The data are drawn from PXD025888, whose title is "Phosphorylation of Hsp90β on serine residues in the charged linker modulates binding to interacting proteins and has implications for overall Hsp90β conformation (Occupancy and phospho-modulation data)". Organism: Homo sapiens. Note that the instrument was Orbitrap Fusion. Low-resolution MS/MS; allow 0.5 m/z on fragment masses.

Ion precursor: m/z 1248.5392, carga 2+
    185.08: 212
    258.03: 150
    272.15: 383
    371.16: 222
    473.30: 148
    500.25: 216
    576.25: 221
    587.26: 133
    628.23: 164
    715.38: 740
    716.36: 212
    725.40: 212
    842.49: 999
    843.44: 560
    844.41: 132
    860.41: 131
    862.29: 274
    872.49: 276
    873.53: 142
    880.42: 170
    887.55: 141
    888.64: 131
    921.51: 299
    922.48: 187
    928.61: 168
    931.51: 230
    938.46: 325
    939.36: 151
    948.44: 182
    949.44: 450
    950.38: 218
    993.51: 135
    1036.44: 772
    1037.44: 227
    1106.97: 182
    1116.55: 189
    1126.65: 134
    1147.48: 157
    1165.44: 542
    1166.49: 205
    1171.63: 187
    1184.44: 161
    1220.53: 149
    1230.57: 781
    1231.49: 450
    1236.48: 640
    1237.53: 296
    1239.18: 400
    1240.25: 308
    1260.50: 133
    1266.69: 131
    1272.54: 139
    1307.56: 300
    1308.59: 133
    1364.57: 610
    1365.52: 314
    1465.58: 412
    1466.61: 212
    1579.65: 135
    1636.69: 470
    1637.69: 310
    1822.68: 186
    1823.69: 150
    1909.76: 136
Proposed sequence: AADSQNSGEGNTGAAESSFSQEVSR[Label:13C(6)15N(4)], very strong
Modifications: a heavy SILAC label on R25 | Mass error: -1.3 ppm | From protein: Nucleoprotein TPR (TPR, P12270) | Protein positions: 2031-2055 | Species: Homo sapiens | Residues whose order the peaks leave open: A1-D3, S4-Q5, G8-E9
Marked peaks:
    185.08: 212 y1
    258.03: 150 b3
    272.15: 383 y2
    371.16: 222 y3
    473.30: 148 b5
    500.25: 216 y4
    576.25: 221 ?
    587.26: 133 b6
    628.23: 164 y5
    715.38: 740 y6
    716.36: 212 y6 iso1
    725.40: 212 ?
    842.49: 999 ?
    843.44: 560 ?
    844.41: 132 ?
    860.41: 131 b9
    862.29: 274 y7
    872.49: 276 ?
    873.53: 142 ?
    880.42: 170 ?
    887.55: 141 ?
    888.64: 131 ?
    921.51: 299 ?
    922.48: 187 ?
    928.61: 168 ?
    931.51: 230 ?
    938.46: 325 ?
    939.36: 151 ?
    948.44: 182 ?
    949.44: 450 y8
    950.38: 218 y8 iso1
    993.51: 135 ?
    1036.44: 772 y9
    1037.44: 227 y9 iso1
    1106.97: 182 ?
    1116.55: 189 ?
    1126.65: 134 ?
    1147.48: 157 y10-H2O
    1165.44: 542 y10
    1166.49: 205 y10 iso1
    1171.63: 187 ?
    1184.44: 161 ?
    1220.53: 149 ?
    1230.57: 781 ?
    1231.49: 450 ?
    1236.48: 640 y11
    1237.53: 296 y11 iso1
    1239.18: 400 prec-H2O(2+)
    1240.25: 308 ?
    1260.50: 133 b14
    1266.69: 131 ?
    1272.54: 139 ?
    1307.56: 300 y12
    1308.59: 133 y12 iso1
    1364.57: 610 y13
    1365.52: 314 y13 iso1
    1465.58: 412 y14
    1466.61: 212 y14 iso1
    1579.65: 135 y15
    1636.69: 470 y16
    1637.69: 310 y16 iso1
    1822.68: 186 y18
    1823.69: 150 y18 iso1
    1909.76: 136 y19